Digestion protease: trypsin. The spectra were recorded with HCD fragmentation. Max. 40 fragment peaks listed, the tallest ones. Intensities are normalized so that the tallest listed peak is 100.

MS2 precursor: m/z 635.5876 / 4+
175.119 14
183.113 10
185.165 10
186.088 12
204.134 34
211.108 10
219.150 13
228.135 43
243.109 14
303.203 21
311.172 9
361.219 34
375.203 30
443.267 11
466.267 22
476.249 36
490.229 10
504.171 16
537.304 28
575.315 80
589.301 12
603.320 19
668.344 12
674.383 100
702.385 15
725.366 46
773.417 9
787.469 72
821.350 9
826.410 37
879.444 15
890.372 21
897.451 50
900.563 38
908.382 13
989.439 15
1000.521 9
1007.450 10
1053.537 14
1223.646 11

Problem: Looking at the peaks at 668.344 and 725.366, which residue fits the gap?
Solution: The gap comes to 57.022. The residue that fits is glycine (G), residue mass 57.021.

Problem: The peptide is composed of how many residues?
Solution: A total of 26 residues.

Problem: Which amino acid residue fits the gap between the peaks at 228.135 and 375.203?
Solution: Subtraction gives 147.068, which matches the residue mass of phenylalanine (F) (147.068).

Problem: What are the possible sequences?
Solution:
1. LNFIDVATGSLGQGLGVATGMAYVGK (high, 99%)

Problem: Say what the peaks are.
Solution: {"204.134": "y2", "303.203": "y3", "466.267": "y4", "537.304": "y5", "668.344": "y6", "725.366": "y7", "826.410": "y8", "897.451": "y9", "1053.537": "y11", "1223.646": "y13", "228.135": "b2", "375.203": "b3", "603.320": "b5", "702.385": "b6", "773.417": "b7", "879.444": "y9-H2O", "211.108": "b2-NH3", "186.088": "GQ internal", "243.109": "GQG internal", "490.229": "NFID internal"}
Likely also present: FVC[Carbamidomethyl]DLDASVLLVVDSVR [z=3] - y1 175.119, y3 361.219, y4 476.249, y5 575.315, y6 674.383, y7 787.469, b7 821.350, b8 908.382, b9 1007.450